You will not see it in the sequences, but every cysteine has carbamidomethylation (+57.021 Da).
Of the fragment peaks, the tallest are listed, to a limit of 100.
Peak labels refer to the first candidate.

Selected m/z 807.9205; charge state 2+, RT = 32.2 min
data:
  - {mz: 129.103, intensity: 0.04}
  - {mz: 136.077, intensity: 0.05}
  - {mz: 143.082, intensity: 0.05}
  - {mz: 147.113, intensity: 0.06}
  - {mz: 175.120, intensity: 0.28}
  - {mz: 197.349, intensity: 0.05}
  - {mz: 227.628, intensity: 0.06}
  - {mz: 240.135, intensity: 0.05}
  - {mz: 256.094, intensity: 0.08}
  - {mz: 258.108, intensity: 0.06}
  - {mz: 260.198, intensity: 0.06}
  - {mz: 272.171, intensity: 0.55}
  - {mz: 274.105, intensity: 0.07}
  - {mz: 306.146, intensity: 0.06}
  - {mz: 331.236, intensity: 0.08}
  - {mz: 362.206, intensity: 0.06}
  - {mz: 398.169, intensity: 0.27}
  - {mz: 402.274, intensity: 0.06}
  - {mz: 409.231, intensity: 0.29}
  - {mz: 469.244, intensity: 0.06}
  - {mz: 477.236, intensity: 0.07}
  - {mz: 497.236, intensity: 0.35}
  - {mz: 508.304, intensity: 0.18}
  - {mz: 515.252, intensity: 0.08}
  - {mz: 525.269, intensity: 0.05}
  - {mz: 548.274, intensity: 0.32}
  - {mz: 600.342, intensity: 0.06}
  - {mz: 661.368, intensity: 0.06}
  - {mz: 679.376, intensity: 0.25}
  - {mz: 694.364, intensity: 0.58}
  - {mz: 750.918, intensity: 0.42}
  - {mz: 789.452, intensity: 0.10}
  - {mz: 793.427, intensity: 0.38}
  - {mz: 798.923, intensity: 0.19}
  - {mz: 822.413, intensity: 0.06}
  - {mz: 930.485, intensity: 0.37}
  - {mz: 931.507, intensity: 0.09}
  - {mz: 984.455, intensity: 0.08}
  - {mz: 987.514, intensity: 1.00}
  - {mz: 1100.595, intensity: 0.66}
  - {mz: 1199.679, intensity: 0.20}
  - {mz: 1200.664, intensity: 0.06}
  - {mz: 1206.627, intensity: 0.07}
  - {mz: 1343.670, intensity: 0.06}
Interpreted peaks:
| m/z | ion |
|---|---|
| 175.12 | y1 +R |
| 272.17 | y2 +P |
| 409.23 | y3 +H |
| 508.30 | y4 +V |
| 694.36 | y6 +GE |
| 793.43 | y7 +V |
| 930.49 | y8 +H |
| 987.51 | y9 +G |
| 1100.60 | y10 +L |
| 1199.68 | y11 +V |
| 600.34 | y11^2 |
| 679.38 | y13^2 +GT |
| 143.08 | b2 +AA |
| 258.11 | b3 +D |
| 515.25 | b6 +GTV |
| 822.41 | b9 +LGH |
| 1206.63 | b13 |
| 1343.67 | b14 +H |
| 398.17 | b5-H2O |
| 497.24 | b6-H2O |
| 798.92 | prec-H2O^2 |
| 256.09 | internal DGT-H2O |
| 274.11 | internal DGT |
Candidates, best first:
  AADGTVLGHVGEVHPR (0.99)
PTMs: none
Calculated monoisotopic mass: 1613.8274 Da
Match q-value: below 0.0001
Taxon: Myxococcus xanthus
Neutral mass: 1613.826 Da
Residues whose order the peaks leave open: G4-T5, G11-E12

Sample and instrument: The biological source of the sample is Myxococcus xanthus DK 1622. The sample: strain: DK1622 derivative. Digestion protease: trypsin. The instrument was Q Exactive.